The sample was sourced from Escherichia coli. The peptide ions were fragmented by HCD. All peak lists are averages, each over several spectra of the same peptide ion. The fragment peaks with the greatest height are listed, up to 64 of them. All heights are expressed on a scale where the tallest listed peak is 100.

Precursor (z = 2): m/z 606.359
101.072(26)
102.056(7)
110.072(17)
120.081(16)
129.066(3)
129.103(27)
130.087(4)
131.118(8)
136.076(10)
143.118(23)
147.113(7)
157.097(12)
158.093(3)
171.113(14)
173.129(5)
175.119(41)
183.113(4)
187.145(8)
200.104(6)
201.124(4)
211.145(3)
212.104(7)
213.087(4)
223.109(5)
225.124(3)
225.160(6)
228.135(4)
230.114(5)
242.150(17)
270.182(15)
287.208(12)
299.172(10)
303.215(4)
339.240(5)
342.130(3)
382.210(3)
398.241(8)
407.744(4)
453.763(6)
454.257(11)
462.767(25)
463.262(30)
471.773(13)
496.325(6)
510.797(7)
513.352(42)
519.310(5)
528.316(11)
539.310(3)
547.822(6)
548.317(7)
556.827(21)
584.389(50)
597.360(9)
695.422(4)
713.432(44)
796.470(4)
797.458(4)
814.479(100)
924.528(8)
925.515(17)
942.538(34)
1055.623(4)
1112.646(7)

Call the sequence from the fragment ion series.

For the precursor at m/z 606.359 in charge state 2+, the neutral mass is 1210.703 Da.

y series, read from the C-terminus, starting from water plus a proton (19.018):
y1 175.119: +156.101 = R
y2 303.215: +128.096 = K
y4 513.352: +210.137 = a gap (could be L/I + P, in either order)
y5 584.389: +71.037 = A
y6 713.432: +129.043 = E
y7 814.479: +101.047 = T
y8 942.538: +128.059 = Q
y9 1055.623: +113.085 = L/I
y10 1112.646: +57.023 = G
From the last y ion to the intact peptide (MH+): 99.06 = V

b series | from N-terminus | start H+ (1.007):
b? 157.097: +156.090 = a gap (could be R, or G + V, in either order)
b? 270.182: +113.085 = L/I
b? 398.241: +128.059 = Q

Combined: VGLQTEA<gap 210.137>KR. These steps give only the mass of each gap. Each L may be isoleucine.

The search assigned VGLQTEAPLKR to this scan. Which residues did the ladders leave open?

- PL: calculated 210.137, observed 210.137
Its calculated mass is 1210.703 Da, and the precursor gives 1210.703.

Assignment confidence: 0.99
Annotation:
mz,ion
814.479,y7
584.389,y5
713.432,y6
513.352,y4
175.119,y1
942.538,y8
463.262,y8-NH3²⁺
129.103,a2
101.072,immonium Q
462.767,y8-H2O²⁺
143.118,int. GL-CO
556.827,y10²⁺
242.150,int. LQ
925.515,y8-NH3
270.182,b3
171.113,int. GL
471.773,y8²⁺
157.097,b2
528.316,y9²⁺
299.172,int. GLQ
597.360,parent-H2O²⁺
924.528,y8-H2O
398.241,b4
1112.646,y10
548.317,y10-NH3²⁺
212.104,int. QT-H2O
102.056,immonium E
547.822,y10-H2O²⁺
496.325,y4-NH3
339.240,int. PLK
230.114,int. QT
303.215,y2
796.470,y7-H2O
797.458,y7-NH3
1055.623,y9
695.422,y6-H2O
407.744,y7²⁺
158.093,y1-NH3
211.145,int. PL